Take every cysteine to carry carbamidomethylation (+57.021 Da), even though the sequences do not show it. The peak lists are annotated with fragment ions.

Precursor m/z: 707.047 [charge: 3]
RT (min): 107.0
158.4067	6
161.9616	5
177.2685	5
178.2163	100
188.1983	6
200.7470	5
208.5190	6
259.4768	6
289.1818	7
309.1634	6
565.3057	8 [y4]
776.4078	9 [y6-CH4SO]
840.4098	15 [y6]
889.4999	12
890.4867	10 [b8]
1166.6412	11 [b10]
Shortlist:
1) KYLLDGISYLLQM(+15.99)LNYR	highly likely, 90%
Formula: C98H155N23O27S; Calculated monoisotopic mass: 2118.1183 Da; Explained intensity: 24%; Cleavages seen: 4 of 16; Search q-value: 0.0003

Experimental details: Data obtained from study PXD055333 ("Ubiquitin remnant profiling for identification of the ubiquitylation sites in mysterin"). Species: Homo sapiens. Sample details: strain: HEK293T; material: cells; genotype: mysterin RING finger and RZ finger mutant (H4014N/H4509A) overexpression; extract: K-ε-GG ubiquitin remnant peptide enrichment. Peptides were produced with trypsin as the protease. Tandem mass spectra were obtained on Orbitrap Fusion Lumos by means of HCD fragmentation.